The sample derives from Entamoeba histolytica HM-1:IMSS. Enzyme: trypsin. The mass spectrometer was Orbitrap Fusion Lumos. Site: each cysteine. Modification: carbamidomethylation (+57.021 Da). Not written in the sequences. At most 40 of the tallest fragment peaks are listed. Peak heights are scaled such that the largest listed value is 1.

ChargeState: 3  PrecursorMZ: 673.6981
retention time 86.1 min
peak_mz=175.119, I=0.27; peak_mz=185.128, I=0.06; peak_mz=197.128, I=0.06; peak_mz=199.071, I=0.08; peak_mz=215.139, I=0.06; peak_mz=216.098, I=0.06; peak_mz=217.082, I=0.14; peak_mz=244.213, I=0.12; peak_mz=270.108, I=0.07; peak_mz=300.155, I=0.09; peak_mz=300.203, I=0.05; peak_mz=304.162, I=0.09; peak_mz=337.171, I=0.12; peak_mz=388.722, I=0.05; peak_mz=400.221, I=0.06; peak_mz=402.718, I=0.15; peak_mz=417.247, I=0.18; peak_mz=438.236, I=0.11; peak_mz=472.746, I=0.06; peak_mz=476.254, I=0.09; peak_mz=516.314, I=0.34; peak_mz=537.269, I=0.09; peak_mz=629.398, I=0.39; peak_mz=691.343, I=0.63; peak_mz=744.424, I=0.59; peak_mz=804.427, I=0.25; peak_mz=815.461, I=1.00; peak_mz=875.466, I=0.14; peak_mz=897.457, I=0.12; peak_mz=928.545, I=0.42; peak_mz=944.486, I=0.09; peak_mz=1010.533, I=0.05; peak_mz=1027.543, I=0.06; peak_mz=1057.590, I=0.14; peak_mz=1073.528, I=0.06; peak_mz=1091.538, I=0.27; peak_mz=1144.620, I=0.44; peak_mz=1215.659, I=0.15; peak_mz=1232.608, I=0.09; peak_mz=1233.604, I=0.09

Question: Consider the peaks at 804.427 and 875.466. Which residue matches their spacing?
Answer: The gap comes to 71.039. The residue that fits is alanine (A), residue mass 71.037.

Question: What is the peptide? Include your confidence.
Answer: KM[+15.9949]TVSQIASEIADIVIER (prob. 0.99)

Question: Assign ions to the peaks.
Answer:
| m/z | ion |
|---|---|
| 175.119 | y1+ |
| 185.128 | int(IA) |
| 199.071 | int(SE-H2O) |
| 216.098 | int(SQ) |
| 217.082 | int(SE) |
| 300.155 | int(IAD) |
| 304.162 | y2+ |
| 337.171 | b6-H2O++ |
| 400.221 | y3-NH3+ |
| 402.718 | b7++ |
| 417.247 | y3+ |
| 438.236 | b8++ |
| 472.746 | b9-H2O++ |
| 476.254 | b4+ |
| 516.314 | y4+ |
| 537.269 | b10-H2O++ |
| 629.398 | y5+ |
| 691.343 | b6+ |
| 744.424 | y6+ |
| 804.427 | b7+ |
| 815.461 | y7+ |
| 875.466 | b8+ |
| 928.545 | y8+ |
| 944.486 | b9-H2O+ |
| 1027.543 | b10-CH4SO+ |
| 1057.590 | y9+ |
| 1073.528 | b10-H2O+ |
| 1091.538 | b10+ |
| 1144.620 | y10+ |
| 1215.659 | y11+ |

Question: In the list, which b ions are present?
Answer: b4, b6, b7, b8 and b10.

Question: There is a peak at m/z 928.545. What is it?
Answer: m/z 928.545, ion y8+, the last 8 residues (IADIVIER), charge 1+.